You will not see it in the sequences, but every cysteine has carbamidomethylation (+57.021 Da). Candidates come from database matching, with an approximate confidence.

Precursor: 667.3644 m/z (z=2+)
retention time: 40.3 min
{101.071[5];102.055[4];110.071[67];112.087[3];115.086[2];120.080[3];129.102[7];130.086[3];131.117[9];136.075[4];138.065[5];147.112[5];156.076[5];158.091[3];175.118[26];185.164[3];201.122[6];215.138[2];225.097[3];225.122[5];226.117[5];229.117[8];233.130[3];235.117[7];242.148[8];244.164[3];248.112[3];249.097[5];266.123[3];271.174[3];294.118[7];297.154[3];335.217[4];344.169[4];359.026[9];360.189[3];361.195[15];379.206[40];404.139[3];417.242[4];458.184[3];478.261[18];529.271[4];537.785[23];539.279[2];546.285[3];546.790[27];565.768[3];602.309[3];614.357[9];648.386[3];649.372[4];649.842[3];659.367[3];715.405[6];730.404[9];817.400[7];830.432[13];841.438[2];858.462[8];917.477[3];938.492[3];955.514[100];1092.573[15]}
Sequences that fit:
1) LQHPQALEIER, 99%
Calculated mass: 1332.7150 Da; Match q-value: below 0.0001; Source protein: Envoplakin-like (LOC115575925, A0A671U1Y1); Position in protein: 86-96; Observed mass: 1332.714 Da
Fragment annotation:
175.12	y1 +R
417.24	y3 +IE
546.29	y4 +E
659.37	y5 +L
730.40	y6 +A
858.46	y7 +Q
955.51	y8 +P
478.26	y8^2+
1092.57	y9 +H
546.79	y9^2+
242.15	b2 +LQ
379.21	b3 +H
917.48	b8
158.09	y1-NH3
841.44	y7-NH3
938.49	y8-NH3
537.79	y9-H2O^2+
602.31	y10-NH3^2+
225.12	b2-NH3
361.20	b3-H2O
226.12	int(PQ)
235.12	int(HP)
266.12	int(QH)
297.15	int(PQA)
539.28	int(PQALE)
101.07	immonium Q
102.06	immonium E
110.07	immonium H
112.09	immonium R-NH3

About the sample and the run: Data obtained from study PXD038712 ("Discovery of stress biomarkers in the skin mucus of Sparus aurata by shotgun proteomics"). This sample is of Sparus aurata origin. Sample conditions: material: skin mucus; treatment: hypoxia. enzyme=trypsin. What were the spectra measured on? Q Exactive.